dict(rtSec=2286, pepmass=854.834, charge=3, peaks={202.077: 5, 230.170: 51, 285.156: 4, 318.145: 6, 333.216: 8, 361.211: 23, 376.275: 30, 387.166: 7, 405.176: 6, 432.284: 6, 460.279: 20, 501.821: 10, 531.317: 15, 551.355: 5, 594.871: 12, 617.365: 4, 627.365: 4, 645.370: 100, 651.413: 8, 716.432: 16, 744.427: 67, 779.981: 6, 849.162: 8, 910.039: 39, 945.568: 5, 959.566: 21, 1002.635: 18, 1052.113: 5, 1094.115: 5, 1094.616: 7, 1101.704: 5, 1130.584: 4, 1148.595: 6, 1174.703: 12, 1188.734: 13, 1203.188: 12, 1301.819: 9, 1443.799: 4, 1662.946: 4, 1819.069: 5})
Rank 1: (tmt)-MVANVPYGSILSVK(tmt)PGDK(tmt), 99%
Chemical formula: C108[13C]12H199N24[15N]3O31S; Calculated monoisotopic mass: 2561.4860 Da; Cleavages seen: 12 of 17; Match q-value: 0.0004; Observed mass: 2561.480 Da; Residues the ladder does not order: N4-V5, P6-Y7, G8-S9, P15-D17
Assignments: 376.275 -> y1; 1002.635 -> y5; 501.821 -> y5^2; 1101.704 -> y6; 551.355 -> y6^2; 1188.734 -> y7; 594.871 -> y7^2; 1301.819 -> y8; 651.413 -> y8^2; 779.981 -> y11^2; 1819.069 -> y13; 910.039 -> y13^2; 1052.113 -> y16^2; 361.211 -> b1; 460.279 -> b2; 531.317 -> b3; 744.427 -> b5; 1148.595 -> b9; 959.566 -> b14^2; 1094.115 -> b17^2; 627.365 -> y4-18; 1130.584 -> b9-18; 333.216 -> a1; 432.284 -> a2; 716.432 -> a5; 849.162 -> p-17^3; 285.156 -> internal VAN; 318.145 -> internal PYG; 405.176 -> internal PYGS; 230.170 -> cleaved tag; 1094.616 -> b17^2 isotope

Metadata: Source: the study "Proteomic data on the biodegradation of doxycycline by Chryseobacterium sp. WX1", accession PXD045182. The sample was sourced from Chryseobacterium sp. P567. Recorded for this sample: strain: WX1; material: cells; time: 24 h; medium: doxycycline degradation medium. Proteins were digested with trypsin. Which instrument and fragmentation? Orbitrap Exploris 480 and HCD.